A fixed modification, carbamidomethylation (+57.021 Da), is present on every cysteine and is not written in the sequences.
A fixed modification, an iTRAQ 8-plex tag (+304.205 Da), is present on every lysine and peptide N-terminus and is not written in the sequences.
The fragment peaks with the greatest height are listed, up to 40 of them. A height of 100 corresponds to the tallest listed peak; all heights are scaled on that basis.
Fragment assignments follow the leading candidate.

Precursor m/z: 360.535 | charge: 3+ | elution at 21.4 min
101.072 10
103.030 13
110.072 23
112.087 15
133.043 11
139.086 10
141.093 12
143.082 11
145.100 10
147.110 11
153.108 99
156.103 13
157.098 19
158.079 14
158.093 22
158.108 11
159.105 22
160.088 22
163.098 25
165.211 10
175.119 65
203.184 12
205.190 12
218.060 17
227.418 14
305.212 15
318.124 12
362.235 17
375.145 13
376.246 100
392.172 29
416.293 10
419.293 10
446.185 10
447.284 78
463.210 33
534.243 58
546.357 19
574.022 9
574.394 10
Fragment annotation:
- 376.246: b(1)+
- 447.284: b(2)+
- 175.119: y(1)+
- 534.243: y(5)+
- 463.210: y(4)+
- 392.172: y(3)+
- 158.093: y(1)-NH3+
- 546.357: b(3)+
- 218.060: int. GC
- 112.087: imm(R-NH3)
- 305.212: intact tag
- 375.145: y(3)-NH3+
- 318.124: y(2)-NH3+
- 143.082: int. AA
- 133.043: imm(C(cam))
- 446.185: y(4)-NH3+
- 419.293: a(2)+
Leading candidate: AAVAAGCR (confidence 0.99)
Theoretical neutral mass: 1078.5860 Da
Share of listed intensity explained: 56%
Precursor neutral mass: 1078.583 Da
Order not shown by the fragments: G6-C7

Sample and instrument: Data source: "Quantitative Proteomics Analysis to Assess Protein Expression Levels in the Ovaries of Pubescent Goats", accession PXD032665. The biological source of the sample is Capra hircus. The sample: strain: Anhui white goat; material: ovary; itraq mix: prepubertal and pubertal ovaries. Proteins were digested with trypsin. The mass spectrometer used for acquisition was Q Exactive HF.